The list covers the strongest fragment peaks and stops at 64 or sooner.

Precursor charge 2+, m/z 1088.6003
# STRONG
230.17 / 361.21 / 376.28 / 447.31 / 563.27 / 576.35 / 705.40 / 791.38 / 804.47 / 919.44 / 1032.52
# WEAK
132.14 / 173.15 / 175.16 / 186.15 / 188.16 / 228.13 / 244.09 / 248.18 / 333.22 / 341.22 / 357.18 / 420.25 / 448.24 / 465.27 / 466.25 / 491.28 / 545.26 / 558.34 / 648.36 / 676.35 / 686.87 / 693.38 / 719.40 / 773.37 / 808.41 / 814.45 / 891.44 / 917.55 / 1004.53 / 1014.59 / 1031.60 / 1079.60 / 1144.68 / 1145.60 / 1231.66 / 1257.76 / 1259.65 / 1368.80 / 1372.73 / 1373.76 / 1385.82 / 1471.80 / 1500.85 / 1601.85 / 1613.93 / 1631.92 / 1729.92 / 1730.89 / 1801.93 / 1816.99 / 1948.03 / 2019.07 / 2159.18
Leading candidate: [+229.1629]-MSDLDQILNLVEEAK[+229.1629]
How sure: 99%
Mods: a TMT 6/10/11-plex tag on the N-terminus and a TMT 6/10/11-plex tag on K15
Molecular formula: C89[13C]8H164N20[15N]2O31S
Precursor error: -0.1 ppm
Bond coverage: 14 of 14
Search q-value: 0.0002
Residues whose order the peaks leave open: none
Assigned peaks:
  228.13 int. LN
  230.17 whole tag
  244.09 int. DQ
  333.22 a1
  341.22 int. ILN
  357.18 int. LDQ
  361.21 b1
  376.28 y1
  420.25 a2
  447.31 y2
  448.24 b2
  545.26 b3-18
  558.34 y3-18
  563.27 b3
  576.35 y3
  648.36 a4
  676.35 b4
  705.40 y4
  773.37 b5-18
  791.38 b5
  804.47 y5
  891.44 a6
  917.55 y6
  919.44 b6
  1004.53 a7
  1031.60 y7
  1032.52 b7
  1079.60 precursor-18^2+
  1144.68 y8
  1145.60 b8
  1231.66 a9
  1257.76 y9
  1259.65 b9
  1368.80 y10-17
  1372.73 b10
  1385.82 y10
  1471.80 b11
  1500.85 y11
  1613.93 y12

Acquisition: The sample material stems from Staphylococcus aureus. Sample details: tmt mix: ticagrelor doses and temperatures (2D thermal proteome profiling). Digest: trypsin. Acquisition was done on Q Exactive.